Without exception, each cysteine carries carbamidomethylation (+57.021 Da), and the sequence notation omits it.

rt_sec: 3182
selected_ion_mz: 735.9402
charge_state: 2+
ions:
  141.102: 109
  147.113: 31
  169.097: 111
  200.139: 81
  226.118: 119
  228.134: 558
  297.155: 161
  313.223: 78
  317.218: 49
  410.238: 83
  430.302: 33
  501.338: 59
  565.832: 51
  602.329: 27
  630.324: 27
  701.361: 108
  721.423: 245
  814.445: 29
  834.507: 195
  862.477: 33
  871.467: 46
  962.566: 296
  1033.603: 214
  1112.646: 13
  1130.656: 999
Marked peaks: 147.11 -> y(1)+ | 317.22 -> y(3)+ | 430.30 -> y(4)+ | 501.34 -> y(5)+ | 721.42 -> y(7)+ | 834.51 -> y(8)+ | 962.57 -> y(10)+ | 1033.60 -> y(11)+ | 1130.66 -> y(12)+ | 565.83 -> y(12)++ | 228.13 -> b(3)+ | 200.14 -> a(3)+ | 141.10 -> int(PA-CO) | 169.10 -> int(PA) | 226.12 -> int(PAG) | 297.16 -> int(PAGA) | 410.24 -> int(PAGAL)
ID: GGLIPAGALGYAIGIK
How sure: confident
Modifications: none
Formula: C69H115N17O18
Calculated monoisotopic mass: 1469.8606 Da
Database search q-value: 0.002
Observed mass: 1469.866 Da

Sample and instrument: Proteolysis: trypsin. Acquisition instrument: Q Exactive HF.